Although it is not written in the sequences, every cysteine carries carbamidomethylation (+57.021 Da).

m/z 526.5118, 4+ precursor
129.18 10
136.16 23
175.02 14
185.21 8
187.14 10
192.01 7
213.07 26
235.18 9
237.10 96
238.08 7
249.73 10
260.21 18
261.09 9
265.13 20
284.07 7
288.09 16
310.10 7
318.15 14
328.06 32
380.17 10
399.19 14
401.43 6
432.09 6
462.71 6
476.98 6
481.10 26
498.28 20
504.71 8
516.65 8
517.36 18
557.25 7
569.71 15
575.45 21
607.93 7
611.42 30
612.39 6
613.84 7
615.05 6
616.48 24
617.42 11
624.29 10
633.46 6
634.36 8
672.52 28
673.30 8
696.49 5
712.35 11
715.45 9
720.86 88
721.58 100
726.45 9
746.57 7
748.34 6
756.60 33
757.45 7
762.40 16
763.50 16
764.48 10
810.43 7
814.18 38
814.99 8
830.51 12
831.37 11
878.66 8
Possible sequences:
#1 TYDPDAPGGRPLHDLPPER (prob. 0.99)
Molecular formula: C92H139N27O30
Monoisotopic mass: 2102.0181 Da
Precursor mass error: -0.0 ppm
Share of listed intensity explained: 41%
From protein: DUF3618 domain-containing protein (BK022_06145, A0A1S1PBI9)
Position in protein: 108-126
Protein's organism: Methylorubrum extorquens
Order not fixed by the main ion series: T1-Y2, G8-H13, P16-E18
Assigned peaks:
imm. Y 136.16
y1 175.02
a2 237.10
y4 2+ 249.73
b2 265.13
b3 380.17
y4 498.28
y5 611.42
y5 13C 612.39
y17 3+ 613.84
y12 2+ 672.52
y13 2+ 720.86
y6 726.45
y14 2+ 756.60
y15 2+ 814.18

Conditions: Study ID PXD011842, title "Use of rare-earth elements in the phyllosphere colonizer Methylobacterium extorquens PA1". The sample was obtained from Methylorubrum extorquens PA1. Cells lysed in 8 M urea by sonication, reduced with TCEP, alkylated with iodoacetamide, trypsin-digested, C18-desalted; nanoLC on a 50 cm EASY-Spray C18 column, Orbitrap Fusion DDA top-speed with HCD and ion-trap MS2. Sample conditions: strain: PA1; material: bacterial cells; setting: in planta (Arabidopsis thaliana phyllosphere). The proteins underwent trypsin digestion. Precursors were fragmented using HCD; instrument: Orbitrap Fusion. MS2 resolution: low (0.5 m/z tolerance).